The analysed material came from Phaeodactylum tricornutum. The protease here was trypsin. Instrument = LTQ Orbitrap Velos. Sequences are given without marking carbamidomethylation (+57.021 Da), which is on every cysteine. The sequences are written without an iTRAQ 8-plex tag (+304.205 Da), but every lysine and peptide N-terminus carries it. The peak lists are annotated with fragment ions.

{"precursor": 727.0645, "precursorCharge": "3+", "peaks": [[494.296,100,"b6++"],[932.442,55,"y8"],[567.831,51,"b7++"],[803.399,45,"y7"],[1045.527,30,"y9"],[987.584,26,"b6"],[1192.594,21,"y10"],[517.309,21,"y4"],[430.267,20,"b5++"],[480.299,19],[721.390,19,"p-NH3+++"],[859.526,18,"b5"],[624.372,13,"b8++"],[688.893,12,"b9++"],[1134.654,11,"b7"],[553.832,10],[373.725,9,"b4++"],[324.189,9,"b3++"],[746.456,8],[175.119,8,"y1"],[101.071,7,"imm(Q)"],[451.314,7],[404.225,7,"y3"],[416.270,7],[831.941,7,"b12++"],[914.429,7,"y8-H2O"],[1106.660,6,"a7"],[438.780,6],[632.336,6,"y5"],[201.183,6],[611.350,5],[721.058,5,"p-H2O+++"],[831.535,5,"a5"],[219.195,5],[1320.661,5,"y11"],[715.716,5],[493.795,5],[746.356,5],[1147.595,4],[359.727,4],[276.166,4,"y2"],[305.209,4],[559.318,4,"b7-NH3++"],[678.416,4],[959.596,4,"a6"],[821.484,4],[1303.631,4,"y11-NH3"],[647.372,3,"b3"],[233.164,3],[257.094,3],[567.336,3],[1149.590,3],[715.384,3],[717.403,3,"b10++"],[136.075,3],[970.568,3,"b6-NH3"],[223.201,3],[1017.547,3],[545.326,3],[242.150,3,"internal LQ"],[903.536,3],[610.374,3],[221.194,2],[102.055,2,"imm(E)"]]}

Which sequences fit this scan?
1) RGEVLQFLEGNDIQTR (99%)